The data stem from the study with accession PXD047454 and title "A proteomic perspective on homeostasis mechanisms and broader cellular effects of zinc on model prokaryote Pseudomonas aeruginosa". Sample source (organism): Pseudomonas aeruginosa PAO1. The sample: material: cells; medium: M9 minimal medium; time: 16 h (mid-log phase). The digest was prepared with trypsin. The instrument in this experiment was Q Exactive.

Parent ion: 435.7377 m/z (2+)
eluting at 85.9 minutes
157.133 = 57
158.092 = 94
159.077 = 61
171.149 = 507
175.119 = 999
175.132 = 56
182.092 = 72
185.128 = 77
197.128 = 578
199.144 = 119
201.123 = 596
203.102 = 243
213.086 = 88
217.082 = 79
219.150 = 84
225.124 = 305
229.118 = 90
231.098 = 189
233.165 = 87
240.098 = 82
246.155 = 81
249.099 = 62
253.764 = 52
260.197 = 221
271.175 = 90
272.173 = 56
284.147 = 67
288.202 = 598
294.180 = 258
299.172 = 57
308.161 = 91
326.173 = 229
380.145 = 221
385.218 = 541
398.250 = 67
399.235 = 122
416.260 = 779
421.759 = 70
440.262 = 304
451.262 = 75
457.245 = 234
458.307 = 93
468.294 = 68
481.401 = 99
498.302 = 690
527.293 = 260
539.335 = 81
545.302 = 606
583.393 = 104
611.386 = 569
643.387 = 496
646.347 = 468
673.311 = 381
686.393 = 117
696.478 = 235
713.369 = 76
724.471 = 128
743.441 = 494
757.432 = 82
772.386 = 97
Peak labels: y1 (175.119), y2 (288.202), y3 (416.260), y4 (545.302), y5 (646.347), b2 (225.124), b3 (326.173), y1-NH3 (158.092), y2-NH3 (271.175), y3-H2O (398.250), y3-NH3 (399.235), y4-H2O (527.293), b3-H2O (308.161), a2 (197.128)
Top hit: (-17.03)-QLTEQLR [0.99]
Error: +0.2 ppm | Matched intensity: 38% | Backbone bonds with an ion: 5 of 6 | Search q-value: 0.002